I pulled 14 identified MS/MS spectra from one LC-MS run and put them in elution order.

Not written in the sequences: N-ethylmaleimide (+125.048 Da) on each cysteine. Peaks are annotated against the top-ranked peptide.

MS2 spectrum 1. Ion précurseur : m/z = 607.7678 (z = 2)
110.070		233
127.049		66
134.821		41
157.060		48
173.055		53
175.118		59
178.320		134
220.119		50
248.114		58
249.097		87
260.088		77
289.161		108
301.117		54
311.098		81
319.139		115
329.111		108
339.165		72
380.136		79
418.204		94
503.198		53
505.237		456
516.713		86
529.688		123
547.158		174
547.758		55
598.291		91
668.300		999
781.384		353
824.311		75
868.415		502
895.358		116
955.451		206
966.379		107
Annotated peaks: y(6) = 668.300, y(8) = 868.415, y(5) = 505.237, y(7) = 781.384, y(9) = 955.451, y(3) = 289.161, b(4)-H2O = 329.111, y(4) = 418.204, b(3) = 260.088, y(1) = 175.118, b(2) = 173.055
Sequence: GDSSSLYSEGGR
Match probability: 99%
Calculated mass: 1213.5211 Da | Share of listed intensity explained: 60% | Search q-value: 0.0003 | Taxon: Rhodotorula toruloides

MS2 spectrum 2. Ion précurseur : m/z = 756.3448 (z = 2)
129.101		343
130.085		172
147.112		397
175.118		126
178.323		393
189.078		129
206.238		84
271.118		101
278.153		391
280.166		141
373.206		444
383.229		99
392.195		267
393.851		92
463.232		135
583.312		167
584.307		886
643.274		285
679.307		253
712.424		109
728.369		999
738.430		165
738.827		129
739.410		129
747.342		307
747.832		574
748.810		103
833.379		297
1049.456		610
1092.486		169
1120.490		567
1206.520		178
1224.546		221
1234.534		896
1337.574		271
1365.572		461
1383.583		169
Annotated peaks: b(11) = 1234.534, b(9) = 1049.456, prec-NH3^2 = 747.832, b(10) = 1120.490, b(12) = 1365.572, y(1) = 147.112, y(2) = 278.153, y(1)-H2O = 129.101, prec-H2O^2 = 747.342, b(7) = 833.379, a(12) = 1337.574, y(3) = 392.195, y(6) = 679.307, y(11) = 1224.546, y(11)-H2O = 1206.520, y(1)-NH3 = 130.085, y(10)-NH3 = 1092.486, y(4) = 463.232, b(2)-NH3 = 271.118
Sequence: MRDLTSESEANMK
Match probability: 99%
Calculated mass: 1510.6756 Da | Share of listed intensity explained: 59% | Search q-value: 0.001

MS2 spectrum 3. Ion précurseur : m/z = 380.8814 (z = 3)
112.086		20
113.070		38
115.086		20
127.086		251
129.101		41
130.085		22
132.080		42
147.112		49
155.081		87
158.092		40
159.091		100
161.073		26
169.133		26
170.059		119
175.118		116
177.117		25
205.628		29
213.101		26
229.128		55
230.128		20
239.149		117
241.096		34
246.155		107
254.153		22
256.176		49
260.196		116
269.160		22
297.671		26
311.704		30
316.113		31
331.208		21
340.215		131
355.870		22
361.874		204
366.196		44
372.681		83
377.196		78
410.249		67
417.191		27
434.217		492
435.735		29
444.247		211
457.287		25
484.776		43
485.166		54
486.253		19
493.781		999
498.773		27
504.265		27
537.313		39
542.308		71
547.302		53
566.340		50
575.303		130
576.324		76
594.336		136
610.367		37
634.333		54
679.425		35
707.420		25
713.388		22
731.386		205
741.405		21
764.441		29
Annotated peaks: y(9)^2 = 493.781, y(4) = 434.217, a(2) = 127.086, y(8)^2 = 444.247, y(7) = 731.386, y(10)^3 = 361.874, b(6) = 594.336, y(1) = 175.118, y(2) = 246.155, b(2) = 155.081, y(3) = 377.196, b(6)-H2O = 576.324, y(10)^2 = 542.308, b(4) = 410.249, y(2)-NH3 = 229.128, y(6) = 634.333, y(5) = 547.302, a(6) = 566.340, internal-VR = 256.176, y(7)^2 = 366.196, y(9)-H2O^2 = 484.776, y(1)-NH3 = 158.092, internal-PVRPS = 537.313, a(7) = 679.425, b(8) = 764.441, y(8)-NH3^2 = 435.735, b(4)^2 = 205.628, y(4)-NH3 = 417.191, b(6)^2 = 297.671, b(7) = 707.420, b(3) = 254.153, immonium R-NH3 = 112.086
Sequence: GPVRPSLGMAR
Match probability: 99%
Calculated mass: 1139.6233 Da | Share of listed intensity explained: 71% | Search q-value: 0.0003

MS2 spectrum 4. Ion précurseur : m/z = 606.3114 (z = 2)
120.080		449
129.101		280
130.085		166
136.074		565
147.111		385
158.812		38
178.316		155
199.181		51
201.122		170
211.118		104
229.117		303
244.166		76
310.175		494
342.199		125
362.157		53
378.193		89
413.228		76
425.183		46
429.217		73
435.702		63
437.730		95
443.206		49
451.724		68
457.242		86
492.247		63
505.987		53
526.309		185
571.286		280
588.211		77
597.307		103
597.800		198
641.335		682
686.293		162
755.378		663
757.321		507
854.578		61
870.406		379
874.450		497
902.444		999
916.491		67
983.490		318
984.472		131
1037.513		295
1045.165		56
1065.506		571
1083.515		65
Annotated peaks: b(8) = 902.444, b(6) = 641.335, b(7) = 755.378, b(9) = 1065.506, immonium Y = 136.074, a(8) = 874.450, y(2) = 310.175, immonium F = 120.080, y(1) = 147.111, internal-ID = 229.117, a(9) = 1037.513, y(4) = 571.286, y(1)-H2O = 129.101, prec-NH3^2 = 597.800, b(5) = 526.309, internal-ID-CO = 201.122, y(1)-NH3 = 130.085, y(8) = 984.472, b(2)-NH3 = 211.118, prec-H2O^2 = 597.307, b(7)^2 = 378.193, y(3) = 457.242, b(4) = 413.228, b(8)^2 = 451.724, internal-NFY = 425.183
Sequence: ARNAIDNFYK
Match probability: 99%
Calculated mass: 1210.6095 Da | Share of listed intensity explained: 75% | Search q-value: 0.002

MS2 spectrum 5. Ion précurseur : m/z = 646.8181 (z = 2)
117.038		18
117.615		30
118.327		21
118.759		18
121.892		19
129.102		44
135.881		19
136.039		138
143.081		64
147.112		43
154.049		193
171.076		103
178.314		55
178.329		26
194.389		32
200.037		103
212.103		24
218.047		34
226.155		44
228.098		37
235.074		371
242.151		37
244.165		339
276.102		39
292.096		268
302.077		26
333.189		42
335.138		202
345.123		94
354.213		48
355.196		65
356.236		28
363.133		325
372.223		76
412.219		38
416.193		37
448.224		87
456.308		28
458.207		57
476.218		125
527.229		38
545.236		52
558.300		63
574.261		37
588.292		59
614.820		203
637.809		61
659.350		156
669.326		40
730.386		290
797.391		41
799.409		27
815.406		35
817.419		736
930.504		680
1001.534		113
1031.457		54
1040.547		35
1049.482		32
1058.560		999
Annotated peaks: y(10) = 1058.560, y(7) = 817.419, y(8) = 930.504, b(2) = 235.074, y(2) = 244.165, b(4) = 363.133, y(6) = 730.386, b(3) = 292.096, prec-CH4SO^2 = 614.820, a(4) = 335.138, y(5) = 659.350, b(5) = 476.218, y(9) = 1001.534, b(2)-CH4SO = 171.076, b(4)-H2O = 345.123, a(5) = 448.224, y(3) = 372.223, y(3)-NH3 = 355.196, y(4) = 558.300, prec-H2O^2 = 637.809, b(5)-H2O = 458.207, b(10)-H2O = 1031.457, b(6)-H2O = 545.236, y(3)-H2O = 354.213, y(2)-H2O = 226.155, y(1)-H2O = 129.102, y(1) = 147.112, internal-M[Oxidation]GA = 276.102, b(5)-CH4SO = 412.219, b(3)-CH4SO = 228.098, internal-GAL = 242.151, internal-TWQ = 416.193, y(10)-H2O = 1040.547, y(7)-H2O = 799.409
Sequence: SM[Oxidation]GALSATWQPK
Match probability: 99%
Calculated mass: 1291.6231 Da | Share of listed intensity explained: 83% | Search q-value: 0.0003

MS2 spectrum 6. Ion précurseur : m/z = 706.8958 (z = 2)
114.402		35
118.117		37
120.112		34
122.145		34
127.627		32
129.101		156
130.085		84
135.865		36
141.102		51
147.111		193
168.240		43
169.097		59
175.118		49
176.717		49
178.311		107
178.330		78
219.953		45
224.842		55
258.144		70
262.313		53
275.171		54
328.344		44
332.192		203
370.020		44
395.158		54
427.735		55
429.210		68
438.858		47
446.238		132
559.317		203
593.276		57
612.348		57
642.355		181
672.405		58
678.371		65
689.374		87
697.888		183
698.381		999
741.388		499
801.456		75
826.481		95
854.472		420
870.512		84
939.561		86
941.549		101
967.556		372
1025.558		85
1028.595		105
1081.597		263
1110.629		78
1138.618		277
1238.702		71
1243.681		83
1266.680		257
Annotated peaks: prec-NH3^2 = 698.381, b(6) = 741.388, b(7) = 854.472, b(8) = 967.556, b(10) = 1138.618, b(9) = 1081.597, b(11) = 1266.680, y(3) = 332.192, y(5) = 559.317, y(1) = 147.111, prec-H2O^2 = 697.888, y(1)-H2O = 129.101, y(4) = 446.238, a(7) = 826.481, a(8) = 939.561, y(1)-NH3 = 130.085, y(10)-NH3 = 1110.629, y(7) = 801.456, y(2)-NH3 = 258.144, y(4)-NH3 = 429.210, y(6) = 672.405, b(5) = 612.348, b(7)^2 = 427.735, y(2) = 275.171
Sequence: RELNVEILNGQK
Match probability: 99%
Calculated mass: 1411.7783 Da | Share of listed intensity explained: 72% | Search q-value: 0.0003

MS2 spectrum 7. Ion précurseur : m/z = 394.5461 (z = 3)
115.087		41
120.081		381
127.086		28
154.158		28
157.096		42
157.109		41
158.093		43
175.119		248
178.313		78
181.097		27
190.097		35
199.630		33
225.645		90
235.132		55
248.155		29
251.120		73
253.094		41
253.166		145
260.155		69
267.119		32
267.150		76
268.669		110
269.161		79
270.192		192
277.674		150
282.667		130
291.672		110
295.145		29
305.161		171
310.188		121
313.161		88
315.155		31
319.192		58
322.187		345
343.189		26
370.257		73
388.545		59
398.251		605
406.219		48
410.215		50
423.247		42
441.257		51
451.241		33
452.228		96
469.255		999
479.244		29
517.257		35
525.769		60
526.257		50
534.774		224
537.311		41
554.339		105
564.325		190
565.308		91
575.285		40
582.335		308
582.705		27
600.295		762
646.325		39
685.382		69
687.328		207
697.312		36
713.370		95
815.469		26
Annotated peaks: y(3) = 469.255, y(4) = 600.295, b(3) = 398.251, immonium F = 120.081, y(2) = 322.187, b(5) = 582.335, y(1) = 175.119, y(8)^2 = 534.774, y(5) = 687.328, b(2) = 270.192, b(5)-H2O = 564.325, y(2)-NH3 = 305.161, b(2)-NH3 = 253.166, b(5)-H2O^2 = 282.667, b(5)^2 = 291.672, a(5) = 554.339, y(3)-NH3 = 452.228, b(6) = 713.370, b(5)-NH3 = 565.308, internal-FF-CO = 267.150, a(3) = 370.257, a(6) = 685.382, y(8)-H2O^2 = 525.769, prec-H2O^3 = 388.545, y(3)^2 = 235.132, y(8)-NH3^2 = 526.257, y(1)-NH3 = 158.093, y(1)-H2O = 157.109, b(3)^2 = 199.630, y(3)-H2O = 451.241, b(4)^2 = 248.155, internal-FF = 295.145, b(2)-NH3^2 = 127.086
Sequence: IRQPSMFFR
Match probability: 99%
Calculated mass: 1180.6175 Da | Share of listed intensity explained: 78% | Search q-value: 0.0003

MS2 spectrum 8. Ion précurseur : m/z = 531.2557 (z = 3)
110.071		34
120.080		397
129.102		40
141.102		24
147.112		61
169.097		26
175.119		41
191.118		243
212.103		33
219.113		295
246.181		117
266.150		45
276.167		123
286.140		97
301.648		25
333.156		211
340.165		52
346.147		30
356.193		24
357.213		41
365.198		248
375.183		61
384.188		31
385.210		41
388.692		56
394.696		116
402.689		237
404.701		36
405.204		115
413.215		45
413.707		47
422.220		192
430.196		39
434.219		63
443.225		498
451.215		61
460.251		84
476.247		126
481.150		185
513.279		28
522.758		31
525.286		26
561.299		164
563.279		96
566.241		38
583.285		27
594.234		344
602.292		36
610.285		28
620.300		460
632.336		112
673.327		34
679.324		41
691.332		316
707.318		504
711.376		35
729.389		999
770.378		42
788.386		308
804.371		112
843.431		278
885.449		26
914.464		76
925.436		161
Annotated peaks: b(5) = 707.318, y(9)^2 = 443.225, y(6) = 620.300, b(4) = 594.234, y(7) = 691.332, y(8) = 788.386, b(6)^2 = 402.689, b(3) = 481.150, y(4) = 476.247, y(2) = 276.167, y(8)^2 = 394.696, b(6) = 804.371, y(5) = 563.279, y(9)-H2O^2 = 434.219, b(7)^2 = 451.215, internal-PPA = 266.150, y(8)-H2O = 770.378, a(5) = 679.324, y(1) = 175.119, a(4) = 566.241, y(6)-H2O = 602.292, immonium H = 110.071, y(7)-H2O = 673.327, internal-PAGSA = 384.188, internal-PA = 169.097, y(9) = 885.449, y(6)-H2O^2 = 301.648, internal-PA-CO = 141.102
Sequence: DCHLIPPAGSAETR
Match probability: 99%
Calculated mass: 1590.7460 Da | Share of listed intensity explained: 47% | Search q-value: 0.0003

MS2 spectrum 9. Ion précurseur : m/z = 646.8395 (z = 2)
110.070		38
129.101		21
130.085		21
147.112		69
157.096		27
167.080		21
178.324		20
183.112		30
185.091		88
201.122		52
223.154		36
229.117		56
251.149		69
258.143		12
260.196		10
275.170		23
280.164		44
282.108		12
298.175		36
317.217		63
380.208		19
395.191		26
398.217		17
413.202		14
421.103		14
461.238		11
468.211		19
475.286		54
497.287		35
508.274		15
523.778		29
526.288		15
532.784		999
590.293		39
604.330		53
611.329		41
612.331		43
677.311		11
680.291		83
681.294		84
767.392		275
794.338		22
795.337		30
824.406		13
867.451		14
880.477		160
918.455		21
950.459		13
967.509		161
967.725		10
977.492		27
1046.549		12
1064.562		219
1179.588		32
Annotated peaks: y(9)^2 = 532.784, y(6) = 767.392, y(9) = 1064.562, y(8) = 967.509, y(7) = 880.477, internal-PS = 185.091, y(1) = 147.112, b(2) = 229.117, y(4) = 475.286, y(5) = 604.330, a(2) = 201.122, y(10)^2 = 590.293, a(3) = 298.175, y(10) = 1179.588, y(9)-H2O^2 = 523.778, internal-PS-CO = 157.096, b(4)-H2O = 395.191, y(2) = 275.170, internal-PS-H2O = 167.080, y(1)-NH3 = 130.085, y(1)-H2O = 129.101, b(5)-H2O = 508.274, b(5) = 526.288, b(4) = 413.202, y(9)-H2O = 1046.549, y(2)-NH3 = 258.143, internal-PSIYES = 677.311, internal-PSIY = 461.238
Sequence: LDPSIYESIQK
Match probability: 99%
Calculated mass: 1291.6660 Da | Share of listed intensity explained: 76% | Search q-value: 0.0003

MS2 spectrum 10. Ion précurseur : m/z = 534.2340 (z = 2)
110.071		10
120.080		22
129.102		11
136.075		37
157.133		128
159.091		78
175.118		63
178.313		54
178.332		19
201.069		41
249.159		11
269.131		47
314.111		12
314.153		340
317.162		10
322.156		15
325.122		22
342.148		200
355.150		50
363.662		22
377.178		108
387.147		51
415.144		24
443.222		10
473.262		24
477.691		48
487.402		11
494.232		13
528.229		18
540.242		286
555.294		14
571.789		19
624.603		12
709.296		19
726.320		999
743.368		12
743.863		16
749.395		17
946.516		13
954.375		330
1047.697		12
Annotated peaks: y(5) = 726.320, a(2) = 314.153, y(6) = 954.375, y(4) = 540.242, b(2) = 342.148, y(3) = 377.178, immonium W = 159.091, y(1) = 175.118, internal-CW-CO = 387.147, y(5)-NH3^2 = 355.150, y(6)^2 = 477.691, immonium Y = 136.075, internal-CW = 415.144, y(5)^2 = 363.662, y(5)-NH3 = 709.296, b(3) = 528.229
Sequence: LCWYSDR
Match probability: 99%
Calculated mass: 1066.4542 Da | Share of listed intensity explained: 82% | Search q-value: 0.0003

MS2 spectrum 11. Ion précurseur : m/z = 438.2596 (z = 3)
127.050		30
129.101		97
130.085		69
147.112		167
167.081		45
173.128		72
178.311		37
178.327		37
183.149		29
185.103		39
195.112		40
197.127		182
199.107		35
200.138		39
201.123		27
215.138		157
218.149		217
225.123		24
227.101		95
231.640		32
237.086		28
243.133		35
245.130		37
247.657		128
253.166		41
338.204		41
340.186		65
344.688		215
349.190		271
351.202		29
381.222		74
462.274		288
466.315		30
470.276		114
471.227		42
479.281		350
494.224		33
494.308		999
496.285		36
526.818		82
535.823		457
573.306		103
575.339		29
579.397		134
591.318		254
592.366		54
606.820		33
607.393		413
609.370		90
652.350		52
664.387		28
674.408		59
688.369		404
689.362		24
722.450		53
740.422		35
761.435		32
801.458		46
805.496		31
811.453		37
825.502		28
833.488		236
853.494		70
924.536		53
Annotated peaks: b(4)-H2O = 494.308, y(9)^2 = 535.823, b(5)-H2O = 607.393, y(6) = 688.369, y(8)^2 = 479.281, y(4) = 462.274, y(3) = 349.190, y(5) = 591.318, b(7)-H2O = 833.488, y(2) = 218.149, y(6)^2 = 344.688, y(1) = 147.112, a(2) = 215.138, b(4)-H2O^2 = 247.657, y(8)-H2O^2 = 470.276, y(5)-H2O = 573.306, y(1)-H2O = 129.101, internal-PE = 227.101, y(9)-H2O^2 = 526.818, y(1)-NH3 = 130.085, internal-LPE = 340.186, y(10)^2 = 592.366, b(6) = 722.450, y(7) = 801.458, internal-PEIM = 471.227, b(3)-H2O = 338.204, y(2)-H2O = 200.138, internal-IM = 245.130, internal-RLPE = 496.285, internal-PE-CO = 199.107, b(2) = 243.133, y(4)^2 = 231.640, y(2)-NH3 = 201.123, b(2)-H2O = 225.123
Sequence: ELLRLPEIMAK
Match probability: 99%
Calculated mass: 1311.7584 Da | Share of listed intensity explained: 79% | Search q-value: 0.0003

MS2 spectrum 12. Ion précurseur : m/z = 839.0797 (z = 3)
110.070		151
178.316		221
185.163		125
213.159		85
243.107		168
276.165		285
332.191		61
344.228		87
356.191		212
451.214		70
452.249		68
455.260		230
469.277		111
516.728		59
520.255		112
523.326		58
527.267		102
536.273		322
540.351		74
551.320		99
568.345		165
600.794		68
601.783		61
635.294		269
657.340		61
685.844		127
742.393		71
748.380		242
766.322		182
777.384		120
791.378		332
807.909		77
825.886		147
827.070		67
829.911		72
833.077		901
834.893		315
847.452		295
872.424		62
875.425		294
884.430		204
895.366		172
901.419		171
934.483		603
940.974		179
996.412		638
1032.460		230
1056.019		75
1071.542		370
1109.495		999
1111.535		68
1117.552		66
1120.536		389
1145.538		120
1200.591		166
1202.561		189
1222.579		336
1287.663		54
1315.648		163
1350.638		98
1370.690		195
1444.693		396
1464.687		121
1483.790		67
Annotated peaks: prec-H2O^3 = 833.077, y(8) = 934.483, b(12) = 1444.693, b(19)^2 = 1120.536, y(9) = 1071.542, b(13)^2 = 791.378, y(9)^2 = 536.273, b(14)^2 = 834.893, y(7) = 847.452, b(15)-H2O^2 = 875.425, y(2) = 276.165, y(5) = 635.294, y(6) = 748.380, b(8) = 1032.460, b(15)^2 = 884.430, y(12) = 1370.690, b(10) = 1202.561, b(16)^2 = 940.974, b(7) = 901.419, y(10) = 1200.591, b(11) = 1315.648, immonium H = 110.070, b(14)-H2O^2 = 825.886, y(12)^2 = 685.844, internal-VL-CO = 185.163, b(9) = 1145.538, y(9)-H2O^2 = 527.267, internal-VL = 213.159, y(14)^2 = 807.909, b(18)^2 = 1056.019, y(13)^2 = 742.393, b(7)^2 = 451.214, y(10)^2 = 600.794, b(19)-H2O^2 = 1111.535, y(13) = 1483.790, a(9) = 1117.552, y(15)^2 = 872.424, y(11)^2 = 657.340, b(10)^2 = 601.783, b(8)^2 = 516.728
Sequence: LRDMQQEMIGLEHSVLTEETR
Match probability: 99%
Calculated mass: 2514.2207 Da | Share of listed intensity explained: 64% | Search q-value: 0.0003

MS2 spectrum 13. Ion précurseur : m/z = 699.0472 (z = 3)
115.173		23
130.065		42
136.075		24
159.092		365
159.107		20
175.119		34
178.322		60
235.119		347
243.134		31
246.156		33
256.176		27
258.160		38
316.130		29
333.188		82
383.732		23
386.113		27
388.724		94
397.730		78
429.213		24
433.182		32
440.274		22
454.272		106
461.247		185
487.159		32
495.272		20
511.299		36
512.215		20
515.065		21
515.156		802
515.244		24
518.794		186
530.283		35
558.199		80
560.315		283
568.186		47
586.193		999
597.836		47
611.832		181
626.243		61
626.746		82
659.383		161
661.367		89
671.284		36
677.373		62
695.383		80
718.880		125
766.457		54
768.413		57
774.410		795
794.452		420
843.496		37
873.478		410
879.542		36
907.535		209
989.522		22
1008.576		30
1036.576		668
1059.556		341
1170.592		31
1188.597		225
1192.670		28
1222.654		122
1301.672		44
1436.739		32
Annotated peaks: y(7) = 774.410, b(10) = 1036.576, b(8) = 794.452, y(8) = 873.478, immonium W = 159.092, y(9) = 1059.556, y(5) = 560.315, y(10) = 1188.597, b(9) = 907.535, b(10)^2 = 518.794, y(4) = 461.247, b(11)^2 = 611.832, y(6) = 659.383, b(13)^2 = 718.880, b(11) = 1222.654, b(9)^2 = 454.272, b(8)-H2O^2 = 388.724, b(12)^2 = 661.367, y(3) = 333.188, b(7) = 695.383, b(8)^2 = 397.730, b(7)-H2O = 677.373, b(14)^2 = 768.413, a(8) = 766.457, a(9) = 879.542, b(5) = 511.299, y(9)^2 = 530.283, y(1) = 175.119, y(2) = 246.156, y(10)-H2O = 1170.592, internal-IE = 243.134, internal-EW = 316.130, b(2) = 256.176, internal-IEW = 429.213, y(18)-H2O^2 = 989.522
Sequence: VRPASPSVIEWVDVVQSAR
Match probability: 99%
Calculated mass: 2094.1222 Da | Share of listed intensity explained: 65% | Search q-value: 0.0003

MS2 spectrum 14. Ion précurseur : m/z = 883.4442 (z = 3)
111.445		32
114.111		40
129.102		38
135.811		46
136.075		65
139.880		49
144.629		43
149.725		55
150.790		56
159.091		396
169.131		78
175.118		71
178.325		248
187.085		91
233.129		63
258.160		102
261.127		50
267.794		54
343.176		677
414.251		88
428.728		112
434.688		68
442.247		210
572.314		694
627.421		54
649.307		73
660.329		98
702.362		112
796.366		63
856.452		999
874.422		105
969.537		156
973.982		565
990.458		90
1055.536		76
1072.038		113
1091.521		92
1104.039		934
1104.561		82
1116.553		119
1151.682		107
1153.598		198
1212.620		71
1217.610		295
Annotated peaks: y(7) = 856.452, y(18)^2 = 1104.039, b(3) = 343.176, y(16)^2 = 973.982, immonium W = 159.091, y(10) = 1217.610, b(4) = 442.247, y(19)^2 = 1153.598, y(8) = 969.537, y(9) = 1116.553, y(18)-CH4SO^2 = 1072.038, y(7)^2 = 428.728, b(6) = 702.362, y(5) = 660.329, a(4) = 414.251, y(17)^2 = 1055.536, y(1) = 175.118, immonium Y = 136.075, internal-M[Oxidation]L = 261.127, a(2) = 129.102
Sequence: GVWVPYPYQNNITM[Oxidation]LPVEEQVR
Match probability: 90%
Calculated mass: 2647.3105 Da | Share of listed intensity explained: 69% | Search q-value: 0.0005

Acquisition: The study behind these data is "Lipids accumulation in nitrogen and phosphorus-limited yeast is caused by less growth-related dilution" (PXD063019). The study covers Yarrowia lipolytica and Rhodotorula toruloides. Sample conditions: strain: IFO0880; material: cells; method: label-free data-dependent acquisition, Orbitrap Fusion Lumos. Digest: trypsin. The fragments were produced by HCD.